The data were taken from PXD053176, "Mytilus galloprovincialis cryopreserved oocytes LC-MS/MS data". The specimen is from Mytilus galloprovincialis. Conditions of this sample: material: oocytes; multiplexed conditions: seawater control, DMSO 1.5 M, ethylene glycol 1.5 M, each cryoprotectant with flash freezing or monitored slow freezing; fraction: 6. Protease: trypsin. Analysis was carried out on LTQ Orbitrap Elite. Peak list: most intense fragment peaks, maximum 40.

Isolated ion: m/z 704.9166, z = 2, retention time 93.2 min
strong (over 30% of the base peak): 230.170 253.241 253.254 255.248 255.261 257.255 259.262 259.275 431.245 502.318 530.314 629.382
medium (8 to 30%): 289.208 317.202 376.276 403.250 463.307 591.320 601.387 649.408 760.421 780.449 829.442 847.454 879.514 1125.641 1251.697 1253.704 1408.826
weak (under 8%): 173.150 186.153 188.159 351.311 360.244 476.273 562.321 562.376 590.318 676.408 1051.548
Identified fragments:
y1: 376.276
y2: 463.307
y3: 562.376
y4: 649.408
y5: 780.449
y6: 879.514
b1: 317.202
b2: 431.245
b3: 530.314
b4: 629.382
b5: 760.421
b6: 847.454
b6-H2O: 829.442
a1: 289.208
a2: 403.250
a3: 502.318
a4: 601.387
precursor: 1408.826
intact tag: 230.170
Proposed peptide: [+229.1629]-SNVVMSVSK[+229.1629] [very high]
Formula: C55[13C]8H111N13[15N]2O18S; Precursor error: +1.8 ppm; Measured neutral mass: 1407.819 Da; Order not fixed by the main ion series: none